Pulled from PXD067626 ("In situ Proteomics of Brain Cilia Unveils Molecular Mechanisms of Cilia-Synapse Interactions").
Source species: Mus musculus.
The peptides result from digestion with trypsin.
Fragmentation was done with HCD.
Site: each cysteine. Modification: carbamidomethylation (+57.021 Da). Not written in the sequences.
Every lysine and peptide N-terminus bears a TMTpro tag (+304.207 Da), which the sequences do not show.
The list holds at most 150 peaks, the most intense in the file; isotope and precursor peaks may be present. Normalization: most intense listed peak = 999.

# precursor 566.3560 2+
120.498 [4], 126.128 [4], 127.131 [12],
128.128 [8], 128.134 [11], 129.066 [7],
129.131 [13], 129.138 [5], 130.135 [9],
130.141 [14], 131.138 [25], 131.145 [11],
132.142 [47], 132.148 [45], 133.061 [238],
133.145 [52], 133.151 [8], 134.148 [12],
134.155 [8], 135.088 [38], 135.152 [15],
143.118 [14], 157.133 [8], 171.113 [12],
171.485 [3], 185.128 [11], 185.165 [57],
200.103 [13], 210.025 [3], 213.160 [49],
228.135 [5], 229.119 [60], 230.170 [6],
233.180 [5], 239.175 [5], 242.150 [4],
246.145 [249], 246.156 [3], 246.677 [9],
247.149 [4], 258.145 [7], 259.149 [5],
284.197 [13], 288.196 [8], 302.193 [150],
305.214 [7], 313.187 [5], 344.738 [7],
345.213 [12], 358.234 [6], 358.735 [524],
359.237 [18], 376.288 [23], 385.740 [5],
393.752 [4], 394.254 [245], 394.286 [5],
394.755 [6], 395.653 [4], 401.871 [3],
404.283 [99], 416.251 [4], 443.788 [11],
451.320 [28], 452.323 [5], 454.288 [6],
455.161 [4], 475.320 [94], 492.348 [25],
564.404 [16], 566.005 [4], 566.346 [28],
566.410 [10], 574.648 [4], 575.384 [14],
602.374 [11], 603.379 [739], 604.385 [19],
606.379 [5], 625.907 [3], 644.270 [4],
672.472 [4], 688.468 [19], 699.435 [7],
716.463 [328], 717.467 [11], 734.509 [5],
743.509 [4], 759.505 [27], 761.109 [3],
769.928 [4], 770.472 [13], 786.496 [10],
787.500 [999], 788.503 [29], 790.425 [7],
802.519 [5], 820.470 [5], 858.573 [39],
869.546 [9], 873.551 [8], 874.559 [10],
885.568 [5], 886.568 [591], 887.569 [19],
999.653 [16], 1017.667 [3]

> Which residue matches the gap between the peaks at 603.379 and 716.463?
The residue matching the gap of 113.084 is leucine or isoleucine (L/I), residue mass 113.084.

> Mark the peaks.
mz,ion
246.145,y_2 +IN
345.213,y_3 +V
416.251,y_4 +A
404.283,b_1 +V
475.320,b_2 +A
603.379,b_3 +Q
716.463,b_4 +L
787.500,b_5 +A
886.568,b_6 +V
999.653,b_7 +I
228.135,y_2-H2O
229.119,y_2-NH3
699.435,b_4-NH3
770.472,b_5-NH3
869.546,b_6-NH3
376.288,a_1
575.384,a_3
688.468,a_4
759.505,a_5
858.573,a_6
143.118,internal AV-CO
157.133,internal LA-CO
171.113,internal AV
185.128,internal LA
185.165,internal VI-CO
200.103,internal AQ
213.160,internal VI
242.150,internal QL
284.197,internal LAV
313.187,internal AQL
305.214,tag ion
126.128,reporter
127.131,reporter
128.128,reporter
128.134,reporter
129.131,reporter
129.138,reporter
130.135,reporter
130.141,reporter
131.138,reporter
131.145,reporter
132.142,reporter
132.148,reporter
133.145,reporter
133.151,reporter
134.148,reporter
134.155,reporter
135.152,reporter
247.149,y_2 13C
604.385,b_3 13C
717.467,b_4 13C
788.503,b_5 13C
887.569,b_6 13C

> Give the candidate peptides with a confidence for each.
* VAQLAVIN [0.99]

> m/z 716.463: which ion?
Peak m/z 716.463 -> b_4: the first 4 residues (VAQL), charge 1+.

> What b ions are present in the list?
b1, b2, b3, b4, b5, b6 and b7.